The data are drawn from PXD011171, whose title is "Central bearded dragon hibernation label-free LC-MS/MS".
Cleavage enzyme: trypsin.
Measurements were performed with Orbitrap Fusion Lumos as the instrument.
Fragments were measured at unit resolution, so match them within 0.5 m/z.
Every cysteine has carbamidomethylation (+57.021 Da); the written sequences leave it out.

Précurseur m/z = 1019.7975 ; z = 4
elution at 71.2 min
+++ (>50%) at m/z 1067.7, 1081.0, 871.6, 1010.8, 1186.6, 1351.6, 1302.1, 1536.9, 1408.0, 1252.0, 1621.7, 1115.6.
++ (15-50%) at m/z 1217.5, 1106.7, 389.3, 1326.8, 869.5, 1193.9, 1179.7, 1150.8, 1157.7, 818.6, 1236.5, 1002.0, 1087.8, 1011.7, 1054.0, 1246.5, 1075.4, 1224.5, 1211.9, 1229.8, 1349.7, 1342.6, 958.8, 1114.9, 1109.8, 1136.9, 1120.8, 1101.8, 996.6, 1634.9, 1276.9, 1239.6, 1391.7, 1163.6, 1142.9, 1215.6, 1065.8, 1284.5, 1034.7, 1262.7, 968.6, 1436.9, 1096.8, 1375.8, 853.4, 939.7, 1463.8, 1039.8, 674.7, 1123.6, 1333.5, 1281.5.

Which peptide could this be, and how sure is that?
LDCMSQTPDTIIVVAGNKLRLDVPISGDPVPTVIWQK
Probability correct: 0.99

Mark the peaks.
389.3 is b3; 871.6 is y7; 1010.8 is y18++; 1067.7 is y9; 1101.8 is b31+++; 1114.9 is y31+++; 1157.7 is y32+++; 1163.6 is b21++; 1186.6 is y33+++; 1239.6 is y11; 1262.7 is b11; 1302.1 is y24++; 1326.8 is y12; 1351.6 is y25++; 1375.8 is b25++ or b12; 1408.0 is y26++; 1536.9 is y14